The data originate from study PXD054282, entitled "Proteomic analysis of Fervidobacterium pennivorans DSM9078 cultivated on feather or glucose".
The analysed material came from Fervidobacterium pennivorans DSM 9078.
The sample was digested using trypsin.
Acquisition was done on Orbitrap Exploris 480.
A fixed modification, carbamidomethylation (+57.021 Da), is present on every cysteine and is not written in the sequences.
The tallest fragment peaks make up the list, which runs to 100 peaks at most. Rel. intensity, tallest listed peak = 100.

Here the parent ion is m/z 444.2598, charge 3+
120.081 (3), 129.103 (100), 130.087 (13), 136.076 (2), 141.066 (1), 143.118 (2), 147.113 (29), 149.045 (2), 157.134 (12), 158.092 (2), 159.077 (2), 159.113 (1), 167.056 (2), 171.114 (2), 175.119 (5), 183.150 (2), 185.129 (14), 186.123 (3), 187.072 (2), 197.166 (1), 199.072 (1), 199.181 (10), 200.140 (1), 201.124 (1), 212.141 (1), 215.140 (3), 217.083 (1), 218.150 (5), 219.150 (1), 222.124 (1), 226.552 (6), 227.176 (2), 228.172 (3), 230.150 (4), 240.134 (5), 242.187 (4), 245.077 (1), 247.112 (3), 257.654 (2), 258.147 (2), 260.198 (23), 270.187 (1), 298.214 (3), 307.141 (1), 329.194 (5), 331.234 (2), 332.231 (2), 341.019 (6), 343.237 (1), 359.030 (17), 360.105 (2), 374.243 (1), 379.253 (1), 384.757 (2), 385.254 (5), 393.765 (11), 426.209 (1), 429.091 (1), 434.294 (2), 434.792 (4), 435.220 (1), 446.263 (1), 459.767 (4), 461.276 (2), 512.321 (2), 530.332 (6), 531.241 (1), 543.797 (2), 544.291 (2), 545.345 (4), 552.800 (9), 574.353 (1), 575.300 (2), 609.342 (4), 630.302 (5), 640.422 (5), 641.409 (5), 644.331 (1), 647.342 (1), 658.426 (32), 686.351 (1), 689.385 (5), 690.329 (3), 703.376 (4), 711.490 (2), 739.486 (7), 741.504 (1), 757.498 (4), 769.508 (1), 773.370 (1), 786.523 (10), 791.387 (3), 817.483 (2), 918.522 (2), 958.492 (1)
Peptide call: IIGETKDIEGKK
Confidence: about even
Competing matches: LIGETKDIEGKK (about even)
Leucine and isoleucine cannot be told apart here.
Neutral mass: 1329.758 Da
Explained peaks, taking the likeliest candidate: y1 147.113; y3 332.231; y4 461.276; y5 574.353; y6 689.385; y7 817.483; y8 918.522; y8++ 459.767; y10++ 552.800; y11++ 609.342; b2 227.176; y1-H2O 129.103; y1-NH3 130.087; y10-H2O++ 543.797; y10-NH3++ 544.291; a2 199.181
Probable second peptide in the scan: VKIRLEK/2 at m/z 443.30, with b2 228.172; y4 545.345; y5 658.426; b6 739.486; y6 786.523